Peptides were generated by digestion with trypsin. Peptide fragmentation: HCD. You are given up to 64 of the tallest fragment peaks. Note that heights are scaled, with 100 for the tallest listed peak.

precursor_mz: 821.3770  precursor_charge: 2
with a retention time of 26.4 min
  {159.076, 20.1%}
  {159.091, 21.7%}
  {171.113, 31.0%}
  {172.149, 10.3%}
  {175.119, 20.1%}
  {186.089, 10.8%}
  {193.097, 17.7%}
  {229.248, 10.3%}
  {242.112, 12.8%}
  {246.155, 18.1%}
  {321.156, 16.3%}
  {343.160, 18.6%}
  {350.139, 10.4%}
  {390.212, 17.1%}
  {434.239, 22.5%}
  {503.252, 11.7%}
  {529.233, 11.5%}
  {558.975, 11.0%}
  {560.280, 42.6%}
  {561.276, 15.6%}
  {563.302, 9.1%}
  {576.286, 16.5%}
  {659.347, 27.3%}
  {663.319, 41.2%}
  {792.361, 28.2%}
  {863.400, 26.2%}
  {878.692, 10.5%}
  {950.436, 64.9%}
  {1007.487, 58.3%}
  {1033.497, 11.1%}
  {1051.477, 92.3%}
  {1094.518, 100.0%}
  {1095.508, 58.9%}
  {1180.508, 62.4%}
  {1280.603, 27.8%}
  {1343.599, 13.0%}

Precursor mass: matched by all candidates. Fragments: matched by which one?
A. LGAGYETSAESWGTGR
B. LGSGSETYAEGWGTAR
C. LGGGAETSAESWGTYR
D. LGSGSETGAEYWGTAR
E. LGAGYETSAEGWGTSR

A, peptide LGAGYETSAESWGTGR.

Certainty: 99%
Marked peaks: 175.119 (y1) | 390.212 (y4) | 576.286 (y5) | 663.319 (y6) | 792.361 (y7) | 863.400 (y8) | 950.436 (y9) | 1051.477 (y10) | 1180.508 (y11) | 1343.599 (y12) | 171.113 (b2) | 159.076 (internal-SA) | 186.089 (internal-GAG) | 159.091 (imm W)